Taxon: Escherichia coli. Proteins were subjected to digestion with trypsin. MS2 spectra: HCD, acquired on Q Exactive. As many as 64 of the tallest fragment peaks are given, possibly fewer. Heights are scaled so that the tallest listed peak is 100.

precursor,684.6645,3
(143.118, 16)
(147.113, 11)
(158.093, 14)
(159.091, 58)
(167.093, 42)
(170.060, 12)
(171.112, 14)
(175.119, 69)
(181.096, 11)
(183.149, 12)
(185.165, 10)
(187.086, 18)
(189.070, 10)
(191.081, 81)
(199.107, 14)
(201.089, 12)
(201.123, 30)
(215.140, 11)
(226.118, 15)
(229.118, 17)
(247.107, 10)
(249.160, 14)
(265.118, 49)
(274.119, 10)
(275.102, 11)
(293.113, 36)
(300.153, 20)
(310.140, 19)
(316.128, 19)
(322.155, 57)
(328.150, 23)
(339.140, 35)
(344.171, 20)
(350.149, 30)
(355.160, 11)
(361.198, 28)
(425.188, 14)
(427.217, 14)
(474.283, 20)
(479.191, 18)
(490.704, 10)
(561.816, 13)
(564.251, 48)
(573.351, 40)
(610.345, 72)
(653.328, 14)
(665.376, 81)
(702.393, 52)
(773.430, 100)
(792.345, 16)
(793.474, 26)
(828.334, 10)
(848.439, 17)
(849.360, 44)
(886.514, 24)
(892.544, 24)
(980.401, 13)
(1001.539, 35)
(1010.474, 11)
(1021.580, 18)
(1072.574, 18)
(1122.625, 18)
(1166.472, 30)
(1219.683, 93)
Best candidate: (+57.02)-SGHPGAPMGMADIAEVLWR
ID confidence: possible
Could also be: SGH(+57.02)PGAPMGMADIAEVLWR [unlikely]
Observed mass: 2050.972 Da
Ion assignments (top candidate):
(143.118, 16) ?
(147.113, 11) ?
(158.093, 14) y1-17
(159.091, 58) W immonium
(167.093, 42) ?
(170.060, 12) ?
(171.112, 14) ?
(175.119, 69) y1
(181.096, 11) ?
(183.149, 12) ?
(185.165, 10) ?
(187.086, 18) ?
(189.070, 10) internal-MG
(191.081, 81) ?
(199.107, 14) ?
(201.089, 12) internal-AE
(201.123, 30) internal-DI-28
(215.140, 11) ?
(226.118, 15) internal-PGA
(229.118, 17) internal-DI
(247.107, 10) ?
(249.160, 14) ?
(265.118, 49) ?
(274.119, 10) ?
(275.102, 11) ?
(293.113, 36) ?
(300.153, 20) internal-ADI
(310.140, 19) ?
(316.128, 19) ?
(322.155, 57) b7-18^2+
(328.150, 23) ?
(339.140, 35) b3
(344.171, 20) y2-17
(350.149, 30) ?
(355.160, 11) ?
(361.198, 28) y2
(425.188, 14) b9^2+
(427.217, 14) ?
(474.283, 20) y3
(479.191, 18) ?
(490.704, 10) b10^2+
(561.816, 13) ?
(564.251, 48) b6
(573.351, 40) y4
(610.345, 72) ?
(653.328, 14) ?
(665.376, 81) ?
(702.393, 52) y5
(773.430, 100) y6
(792.345, 16) b8
(793.474, 26) ?
(828.334, 10) ?
(848.439, 17) ?
(849.360, 44) b9
(886.514, 24) y7
(892.544, 24) ?
(980.401, 13) b10
(1001.539, 35) y8
(1010.474, 11) ?
(1021.580, 18) ?
(1072.574, 18) y9
(1122.625, 18) ?
(1166.472, 30) b12
(1219.683, 93) ?